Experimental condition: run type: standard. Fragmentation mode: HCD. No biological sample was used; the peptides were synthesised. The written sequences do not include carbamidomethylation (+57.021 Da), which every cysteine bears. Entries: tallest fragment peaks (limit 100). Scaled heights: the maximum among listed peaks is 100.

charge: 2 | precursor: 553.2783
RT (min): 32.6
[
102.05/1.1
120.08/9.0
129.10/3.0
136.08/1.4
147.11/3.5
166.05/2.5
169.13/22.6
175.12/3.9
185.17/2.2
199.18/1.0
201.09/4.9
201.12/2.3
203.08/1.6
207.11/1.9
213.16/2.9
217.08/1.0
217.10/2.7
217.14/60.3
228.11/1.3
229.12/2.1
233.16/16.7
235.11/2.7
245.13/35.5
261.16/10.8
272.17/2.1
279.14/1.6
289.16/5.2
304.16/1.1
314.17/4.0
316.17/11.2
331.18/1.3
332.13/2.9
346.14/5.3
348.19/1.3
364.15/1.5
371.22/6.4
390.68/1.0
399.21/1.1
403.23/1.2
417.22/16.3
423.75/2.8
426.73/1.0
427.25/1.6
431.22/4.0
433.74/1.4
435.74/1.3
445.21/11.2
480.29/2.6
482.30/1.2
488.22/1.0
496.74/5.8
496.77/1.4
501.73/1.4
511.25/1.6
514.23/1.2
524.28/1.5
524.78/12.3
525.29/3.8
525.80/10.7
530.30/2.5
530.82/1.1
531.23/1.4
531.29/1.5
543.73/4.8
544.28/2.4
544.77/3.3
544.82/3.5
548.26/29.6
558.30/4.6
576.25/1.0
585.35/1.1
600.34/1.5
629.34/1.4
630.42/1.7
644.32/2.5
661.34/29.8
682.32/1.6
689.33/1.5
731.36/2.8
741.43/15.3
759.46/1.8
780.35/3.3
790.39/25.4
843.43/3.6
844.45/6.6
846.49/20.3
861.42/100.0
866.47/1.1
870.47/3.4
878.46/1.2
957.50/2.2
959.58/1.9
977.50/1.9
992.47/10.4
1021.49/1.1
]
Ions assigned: 175.12 (y1), 289.16 (y2), 417.22 (y3), 548.26 (y4), 661.34 (y5), 331.18 (y5++), 790.39 (y6), 861.42 (y7), 431.22 (y7++), 992.47 (y8), 496.74 (y8++), 245.13 (b2), 316.17 (b3), 445.21 (b4), 558.30 (b5), 689.33 (b6), 399.21 (y3-H2O), 531.23 (y4-NH3), 644.32 (y5-NH3), 488.22 (y8-NH3++), 217.14 (a2), 530.30 (a5), 201.09 (internal AE), 203.08 (internal MA), 314.17 (internal AEL), 332.13 (internal MAE), 102.05 (E immonium)
ID: LMAELMQNR - 99%
Explained intensity: 60%; Bonds covered: 8 of 8